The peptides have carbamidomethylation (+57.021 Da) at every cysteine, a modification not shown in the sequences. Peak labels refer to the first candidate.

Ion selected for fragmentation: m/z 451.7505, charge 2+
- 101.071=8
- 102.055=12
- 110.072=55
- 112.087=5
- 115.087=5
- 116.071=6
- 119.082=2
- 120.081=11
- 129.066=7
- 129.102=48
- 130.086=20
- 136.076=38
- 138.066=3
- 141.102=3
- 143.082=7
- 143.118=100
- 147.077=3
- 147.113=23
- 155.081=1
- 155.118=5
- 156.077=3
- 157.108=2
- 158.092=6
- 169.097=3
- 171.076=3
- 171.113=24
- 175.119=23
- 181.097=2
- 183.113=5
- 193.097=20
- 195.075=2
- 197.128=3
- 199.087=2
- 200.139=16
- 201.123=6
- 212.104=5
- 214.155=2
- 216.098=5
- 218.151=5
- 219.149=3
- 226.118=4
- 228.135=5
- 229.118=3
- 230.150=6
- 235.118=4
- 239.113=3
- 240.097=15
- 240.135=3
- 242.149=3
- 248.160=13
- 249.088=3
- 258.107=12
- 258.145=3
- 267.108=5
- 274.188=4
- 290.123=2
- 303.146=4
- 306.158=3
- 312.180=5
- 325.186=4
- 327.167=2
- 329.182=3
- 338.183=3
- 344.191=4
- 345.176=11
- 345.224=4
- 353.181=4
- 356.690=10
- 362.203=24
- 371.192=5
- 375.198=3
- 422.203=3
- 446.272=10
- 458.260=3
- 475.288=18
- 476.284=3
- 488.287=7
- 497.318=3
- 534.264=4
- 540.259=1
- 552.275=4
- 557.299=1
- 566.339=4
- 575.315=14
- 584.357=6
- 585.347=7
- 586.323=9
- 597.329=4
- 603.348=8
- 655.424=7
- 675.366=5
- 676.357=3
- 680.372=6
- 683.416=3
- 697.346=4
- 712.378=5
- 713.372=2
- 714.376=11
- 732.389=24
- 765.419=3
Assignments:
101.071,Imm-Q
102.055,Imm-E
129.102,y(1)-H2O
130.086,y(1)-NH3
143.118,a(2)
147.113,y(1)
171.113,b(2)
230.150,y(2)-H2O
248.160,y(2)
329.182,int(INT)
344.191,y(3)-H2O
345.176,y(3)-NH3
353.181,int(EQI-H2O)
362.203,y(3)
371.192,int(EQI)
458.260,y(4)-NH3
475.288,y(4)
586.323,y(5)-NH3
603.348,y(5)
714.376,y(6)-H2O
732.389,y(6)
Best match: AVEQINTK
Certainty: 99%
Theoretical neutral mass: 901.4869 Da
Mass error: -0.5 ppm
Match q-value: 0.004
Protein: Elongation factor G, mitochondrial (mef1, Q7SH14)
Position in protein: 249-256
Observed mass: 901.486 Da
Residues whose order the peaks leave open: A1-V2

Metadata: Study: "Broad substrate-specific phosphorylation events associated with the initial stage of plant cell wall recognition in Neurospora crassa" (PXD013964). Sample source (organism): Neurospora crassa. Digested with trypsin. Mass spectrometer: Q Exactive.